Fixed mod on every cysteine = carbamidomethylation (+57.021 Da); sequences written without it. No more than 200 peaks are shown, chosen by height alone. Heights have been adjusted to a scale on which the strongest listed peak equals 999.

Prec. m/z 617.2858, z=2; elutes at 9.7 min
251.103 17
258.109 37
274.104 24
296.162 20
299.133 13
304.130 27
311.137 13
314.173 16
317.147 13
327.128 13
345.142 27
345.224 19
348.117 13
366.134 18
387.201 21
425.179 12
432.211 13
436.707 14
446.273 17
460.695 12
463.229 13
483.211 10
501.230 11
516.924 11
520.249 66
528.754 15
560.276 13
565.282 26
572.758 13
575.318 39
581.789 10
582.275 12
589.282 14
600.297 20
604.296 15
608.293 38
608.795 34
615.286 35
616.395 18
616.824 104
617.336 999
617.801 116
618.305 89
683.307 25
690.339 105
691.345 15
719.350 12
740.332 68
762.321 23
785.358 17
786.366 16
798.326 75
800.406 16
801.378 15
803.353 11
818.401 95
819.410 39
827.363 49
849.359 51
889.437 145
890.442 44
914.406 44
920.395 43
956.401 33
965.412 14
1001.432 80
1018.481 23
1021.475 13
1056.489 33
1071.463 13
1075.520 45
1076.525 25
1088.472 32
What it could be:
1. ASGEAQDETGLR [99%]
Mods: none | Theoretical neutral mass: 1232.5633 Da | Precursor error: -5.1 ppm | Explained intensity: 26% | Cleavages seen: 8 of 11 | Precursor neutral mass: 1232.557 Da | Residues whose order the peaks leave open: A1-S2, G10-R12
Marked peaks: 258.109 = internal GEA; 274.104 = internal SGE; 317.147 = a4; 327.128 = b4-H2O; 345.142 = b4; 345.224 = y3; 436.707 = y8-NH3^2+; 446.273 = y4; 501.230 = y9-NH3^2+; 572.758 = y11-H2O^2+; 575.318 = y5; 608.293 = parent-H2O^2+; 608.795 = parent-H2O^2+ M+1; 690.339 = y6; 691.345 = y6 M+1; 800.406 = y7-H2O; 801.378 = y7-NH3; 818.401 = y7; 819.410 = y7 M+1; 889.437 = y8; 890.442 = y8 M+1; 1018.481 = y9; 1075.520 = y10; 1076.525 = y10 M+1
Likely co-fragmented peptide: FSSSSGYGGGSSR (2+, m/z 618.27): 463.229 = y5; 520.249 = y6; 683.307 = y7; 740.332 = y8; 827.363 = y9; 1001.432 = y11

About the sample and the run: Organism: Myxococcus xanthus. Recorded for this sample: material: cells; treatment: biotin 100 µM and cephalexin 35 µg/ml; time: 4 h; medium: 1% CTT liquid medium; extract: streptavidin enrichment of biotinylated proteins, on-bead tryptic digest. Proteolytic enzyme: trypsin. These are HCD spectra acquired on Orbitrap Exploris 480.